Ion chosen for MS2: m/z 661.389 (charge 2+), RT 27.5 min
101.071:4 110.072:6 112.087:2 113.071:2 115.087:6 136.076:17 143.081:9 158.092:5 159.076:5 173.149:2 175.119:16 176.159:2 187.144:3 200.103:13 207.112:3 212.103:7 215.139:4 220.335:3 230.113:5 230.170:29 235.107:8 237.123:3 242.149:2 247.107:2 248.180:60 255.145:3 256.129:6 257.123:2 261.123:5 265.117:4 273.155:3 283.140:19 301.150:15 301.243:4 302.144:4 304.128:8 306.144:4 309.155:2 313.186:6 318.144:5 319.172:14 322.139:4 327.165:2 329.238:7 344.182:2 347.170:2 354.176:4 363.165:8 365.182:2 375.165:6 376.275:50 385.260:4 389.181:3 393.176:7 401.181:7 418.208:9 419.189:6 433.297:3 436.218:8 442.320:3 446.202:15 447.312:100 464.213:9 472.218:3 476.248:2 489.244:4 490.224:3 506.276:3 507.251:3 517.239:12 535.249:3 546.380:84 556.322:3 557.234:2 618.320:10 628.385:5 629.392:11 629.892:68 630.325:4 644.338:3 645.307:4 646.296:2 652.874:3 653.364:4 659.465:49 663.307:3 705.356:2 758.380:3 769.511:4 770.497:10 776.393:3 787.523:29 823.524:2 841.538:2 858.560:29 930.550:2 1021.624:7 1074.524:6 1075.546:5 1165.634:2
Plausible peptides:
1. AAGTYAQLVAK[TMT6plex]	99%
Molecular formula: C57[13C]4H101N14[15N]O17; Share of listed intensity explained: 62%; Cleavages seen: 9 of 10; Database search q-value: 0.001; Protein match: Large ribosomal subunit protein uL2 (rplB, A0A6P1ZCN1); Position in protein: 157-167; Organism: Oceanidesulfovibrio marinus; Neutral mass: 1320.763 Da
Fragment assignments: y2+ 447.312, y3+ 546.380, y1+ 376.275, y4+ 659.465, y5+ 787.523, y6+ 858.560, intact tag 230.170, b4-H2O+ 283.140, immonium Y 136.076, b5-H2O+ 446.202, b4+ 301.150, b3+ 200.103, b6-H2O+ 517.239, y5-NH3+ 770.497, b2+ 143.081, b5+ 464.213, internal-GTY-H2O 304.128, a5+ 436.218, internal-YAQ 363.165, internal-YA 235.107, internal-AGT-H2O 212.103, y7+ 1021.624, internal-AGTY 393.176, internal-AQL 313.186, a2+ 115.087, internal-AGT 230.113, internal-GT 159.076, immonium Q 101.071, internal-GTY 322.139, internal-TY 265.117, prec-NH3++ 652.874, b6+ 535.249, internal-YA-CO 207.112, b7+ 663.307, internal-TY-CO 237.123, b8+ 776.393, a4+ 273.155, b8-H2O+ 758.380, y6-NH3+ 841.538, internal-QL 242.149, internal-YAQL 476.248, internal-TY-H2O 247.107

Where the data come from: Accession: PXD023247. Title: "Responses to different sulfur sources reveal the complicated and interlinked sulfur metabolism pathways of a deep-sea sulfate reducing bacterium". The specimen is from Oceanidesulfovibrio marinus. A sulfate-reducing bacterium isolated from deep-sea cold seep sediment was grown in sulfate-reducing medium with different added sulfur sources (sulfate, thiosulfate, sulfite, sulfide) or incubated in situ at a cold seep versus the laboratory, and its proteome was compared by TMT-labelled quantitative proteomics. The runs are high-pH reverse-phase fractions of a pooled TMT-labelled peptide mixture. The sample: run type: fraction series; strain: CS1; material: cells. Enzymatic digestion was performed using trypsin. The spectra come from Q Exactive Plus, and fragmentation was by HCD.